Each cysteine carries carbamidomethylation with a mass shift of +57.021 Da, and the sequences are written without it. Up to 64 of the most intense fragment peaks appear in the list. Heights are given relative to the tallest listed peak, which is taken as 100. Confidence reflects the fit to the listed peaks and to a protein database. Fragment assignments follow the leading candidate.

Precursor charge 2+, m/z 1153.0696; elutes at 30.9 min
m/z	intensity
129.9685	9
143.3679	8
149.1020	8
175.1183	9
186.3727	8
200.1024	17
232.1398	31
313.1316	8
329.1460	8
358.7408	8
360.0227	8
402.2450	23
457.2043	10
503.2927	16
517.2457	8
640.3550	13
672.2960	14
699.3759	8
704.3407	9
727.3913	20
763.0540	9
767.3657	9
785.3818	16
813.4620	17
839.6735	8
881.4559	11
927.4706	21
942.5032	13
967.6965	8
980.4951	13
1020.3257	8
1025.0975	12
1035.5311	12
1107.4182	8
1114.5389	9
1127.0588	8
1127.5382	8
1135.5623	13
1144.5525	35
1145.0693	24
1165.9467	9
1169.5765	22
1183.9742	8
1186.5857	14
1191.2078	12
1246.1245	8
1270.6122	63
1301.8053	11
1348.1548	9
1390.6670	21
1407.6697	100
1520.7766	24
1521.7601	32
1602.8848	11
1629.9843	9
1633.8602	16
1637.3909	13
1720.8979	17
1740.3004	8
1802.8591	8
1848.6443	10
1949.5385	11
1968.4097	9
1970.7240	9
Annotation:
175.1183 → y(1)
200.1024 → b(2)
232.1398 → y(2)
329.1460 → b(3)
402.2450 → y(4)
457.2043 → b(4)
503.2927 → y(5)
640.3550 → y(6)
672.2960 → b(6)
704.3407 → y(13)++
727.3913 → y(7)
767.3657 → b(7)-H2O
785.3818 → b(7)
927.4706 → y(9)
980.4951 → y(18)-NH3++
1035.5311 → b(9)
1144.5525 → p-NH3++
1169.5765 → y(11)
1270.6122 → y(12)
1390.6670 → y(13)-NH3
1407.6697 → y(13)
1520.7766 → y(14)
1633.8602 → y(15)
1720.8979 → y(16)
1802.8591 → b(16)
Proposed peptide: AQEQQSLIHTNQAESHTAVGR (99%)
Modifications: none
Chemical formula: C94H153N33O35
Theoretical neutral mass: 2304.1207 Da
Intensity explained: 57%
Taxon: Homo sapiens
Neutral mass: 2304.125 Da

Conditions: The biological material was derived from Homo sapiens. Recorded for this sample: clinical group: histologically normal; time: adult; material: platelets; extract: SDS-PAGE gel protein fractionation; method: gel fractionation, LTQ Orbitrap Elite; fraction: 02. Proteolysis: trypsin. Peptide fragmentation: HCD.